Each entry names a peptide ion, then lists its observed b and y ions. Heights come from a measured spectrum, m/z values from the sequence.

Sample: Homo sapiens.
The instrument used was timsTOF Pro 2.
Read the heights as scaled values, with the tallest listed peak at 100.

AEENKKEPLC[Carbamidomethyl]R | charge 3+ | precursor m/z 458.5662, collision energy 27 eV
335.150 : 29 y2 / 448.234 : 22 y3
545.286 : 100 y4 / 651.827 : 39 y10++
674.329 : 19 y5 / 802.424 : 17 y6
930.519 : 10 y7

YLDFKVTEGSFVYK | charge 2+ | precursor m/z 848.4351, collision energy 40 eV
277.155 : 30 b2 / 310.176 : 35 y2
392.182 : 100 b3 / 409.245 : 9 y3
539.250 : 39 b4 / 556.313 : 51 y4
643.345 : 8 y5 / 667.345 : 36 b5
700.366 : 25 y6 / 766.413 : 38 b6
829.409 : 39 y7 / 930.457 : 66 y8
996.504 : 30 b8 / 1029.525 : 52 y9
1140.557 : 27 b10 / 1157.620 : 67 y10
1287.626 : 7 b11 / 1304.688 : 18 y11
1419.715 : 7 y12 / 1549.757 : 41 b13

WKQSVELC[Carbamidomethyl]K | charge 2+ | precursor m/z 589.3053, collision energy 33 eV
307.143 : 61 y2 / 420.228 : 100 y3
530.272 : 39 b4 / 648.339 : 79 y5
735.371 : 100 y6 / 758.383 : 68 b6
863.429 : 79 y7 / 991.524 : 18 y8

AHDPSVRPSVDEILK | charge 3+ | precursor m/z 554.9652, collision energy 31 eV
324.130 : 67 b3 / 373.281 : 66 y3
382.196 : 39 b7++ / 474.238 : 63 b9++
502.324 : 45 y4 / 508.215 : 39 b5
581.286 : 38 b11++ / 645.807 : 54 b12++
670.383 : 92 y12++ / 727.896 : 100 y13++
1290.607 : 16 b12

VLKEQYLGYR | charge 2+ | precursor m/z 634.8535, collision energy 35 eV
338.182 : 58 y2 / 508.288 : 100 y4
671.351 : 17 y5 / 799.410 : 68 y6
928.452 : 38 y7 / 1056.547 : 60 y8

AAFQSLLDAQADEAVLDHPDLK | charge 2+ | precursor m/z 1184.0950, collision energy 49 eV
472.277 : 73 y4 / 505.241 : 86 b5
609.336 : 70 y5 / 618.325 : 45 b6
724.362 : 42 y6 / 731.409 : 86 b7
837.446 : 30 y7 / 846.436 : 100 b8
917.473 : 61 b9 / 936.515 : 17 y8
1007.552 : 15 y9 / 1045.531 : 38 b10
1116.568 : 41 b11 / 1231.595 : 17 b12
1322.659 : 17 y12 / 1450.717 : 91 y13
1521.754 : 39 y14 / 1636.781 : 38 y15

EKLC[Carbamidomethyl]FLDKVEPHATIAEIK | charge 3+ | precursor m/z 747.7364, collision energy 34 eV
258.145 : 100 b2 / 260.197 : 52 y2
460.277 : 26 y4 / 490.282 : 52 y9++
531.260 : 81 b4 / 573.361 : 28 y5
668.385 : 44 y12++ / 745.445 : 41 y7
935.990 : 19 y16++ / 979.557 : 80 y9
991.506 : 70 b17++ / 992.532 : 76 y17++
1048.048 : 39 b18++ / 1108.600 : 20 y10

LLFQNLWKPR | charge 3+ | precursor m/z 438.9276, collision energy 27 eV
272.172 : 51 y2 / 400.267 : 53 y3
407.240 : 59 y6++ / 471.269 : 85 y7++
544.804 : 100 y8++ / 586.346 : 59 y4
601.346 : 77 y9++ / 699.430 : 73 y5
813.473 : 31 y6 / 941.532 : 49 y7

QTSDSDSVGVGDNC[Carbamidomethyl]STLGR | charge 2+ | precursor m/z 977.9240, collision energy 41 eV
232.140 : 100 y2 / 345.224 : 70 y3
432.173 : 14 b4 / 519.205 : 29 b5
533.304 : 43 y5 / 634.231 : 13 b6
693.335 : 36 y6 / 807.378 : 31 y7
820.332 : 62 b8 / 877.353 : 46 b9
922.405 : 13 y8 / 976.422 : 11 b10
979.426 : 79 y9 / 1033.443 : 12 b11
1078.495 : 11 y10 / 1135.516 : 59 y11
1234.584 : 75 y12 / 1262.513 : 12 b13
1321.616 : 23 y13 / 1436.643 : 30 y14
1523.675 : 13 y15

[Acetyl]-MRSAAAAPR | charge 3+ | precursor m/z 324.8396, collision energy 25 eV
175.119 : 70 y1 / 209.099 : 67 b3++
272.172 : 18 y2 / 280.136 : 69 b5++
330.159 : 100 b2 / 417.191 : 33 b3

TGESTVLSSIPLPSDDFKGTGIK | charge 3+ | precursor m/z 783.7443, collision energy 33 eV
159.076 : 62 b2 / 288.119 : 40 b3
375.151 : 51 b4 / 375.729 : 56 y7++
433.243 : 43 y8++ / 475.287 : 11 y5
476.199 : 35 b5 / 575.267 : 32 b6
582.798 : 100 y11++ / 603.382 : 34 y6
639.340 : 45 y12++ / 687.867 : 79 y13++
688.351 : 56 b7 / 744.409 : 12 y14++
775.383 : 44 b8 / 787.925 : 45 y15++
831.441 : 46 y16++ / 862.415 : 30 b9
865.478 : 48 y8 / 887.983 : 91 y17++
937.517 : 25 y18++ / 988.041 : 26 y19++
1031.557 : 54 y20++ / 1067.537 : 21 y10
1124.589 : 35 y22++ / 1164.589 : 43 y11
1185.636 : 12 b12 / 1277.674 : 40 y12
1374.726 : 65 y13 / 1487.810 : 25 y14